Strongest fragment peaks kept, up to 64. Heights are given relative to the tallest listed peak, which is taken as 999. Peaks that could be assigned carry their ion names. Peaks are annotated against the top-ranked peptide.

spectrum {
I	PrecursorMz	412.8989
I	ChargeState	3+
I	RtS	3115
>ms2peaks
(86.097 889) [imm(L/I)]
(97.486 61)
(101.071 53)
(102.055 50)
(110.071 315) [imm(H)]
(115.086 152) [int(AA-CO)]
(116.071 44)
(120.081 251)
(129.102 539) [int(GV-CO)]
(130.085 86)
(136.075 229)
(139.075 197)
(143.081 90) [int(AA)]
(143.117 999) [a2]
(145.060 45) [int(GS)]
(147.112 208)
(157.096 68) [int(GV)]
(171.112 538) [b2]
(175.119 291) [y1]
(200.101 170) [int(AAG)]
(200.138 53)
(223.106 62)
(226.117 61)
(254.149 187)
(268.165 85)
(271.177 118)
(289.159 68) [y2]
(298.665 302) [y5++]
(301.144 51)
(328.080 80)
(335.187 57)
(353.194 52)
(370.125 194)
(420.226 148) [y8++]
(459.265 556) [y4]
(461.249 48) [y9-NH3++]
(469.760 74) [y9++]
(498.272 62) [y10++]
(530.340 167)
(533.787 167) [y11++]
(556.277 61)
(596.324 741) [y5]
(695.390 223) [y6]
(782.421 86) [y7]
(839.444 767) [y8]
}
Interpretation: VAAGVGSVHGINR
Confidence: 0.99
PTMs: none
Chemical formula: C52H89N19O16
Bonds covered: 10 of 12
From protein: Protein CASP (COY1, P34237)
Precursor neutral mass: 1235.675 Da

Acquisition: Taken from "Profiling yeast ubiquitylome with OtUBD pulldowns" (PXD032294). Material from Saccharomyces cerevisiae was analysed. The protease here was trypsin. Spectrometer: Q Exactive.